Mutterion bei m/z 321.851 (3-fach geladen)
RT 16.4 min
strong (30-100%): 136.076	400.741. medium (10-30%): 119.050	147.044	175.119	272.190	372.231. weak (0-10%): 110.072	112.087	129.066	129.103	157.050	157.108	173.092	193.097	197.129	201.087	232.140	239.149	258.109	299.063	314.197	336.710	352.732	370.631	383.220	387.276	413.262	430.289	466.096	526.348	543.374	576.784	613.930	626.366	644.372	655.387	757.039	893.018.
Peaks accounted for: 175.119 y1, 430.289 y3, 543.374 y4, 272.190 y4++, 336.710 y5++, 372.231 y6++, 400.741 y7++, 157.108 y1-H2O, 314.197 y2-NH3, 413.262 y3-NH3, 526.348 y4-NH3, 655.387 y5-NH3, 193.097 a2, 129.066 GA internal, 173.092 AE-CO internal, 201.087 AE internal, 258.109 GAE internal, 112.087 R-NH3 immonium, 136.076 Y immonium
Ranked matches:
1. YGAEIVRR (very strong)
Molecular formula: C42H70N14O12 | Backbone bonds with an ion: 6 of 7 | Source protein: Carbohydrate sulfotransferase 14 (CHST14, Q8NCH0) | Observed mass: 962.531 Da

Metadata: The sample was taken from Homo sapiens. The protease used was trypsin. Dissociation method: HCD.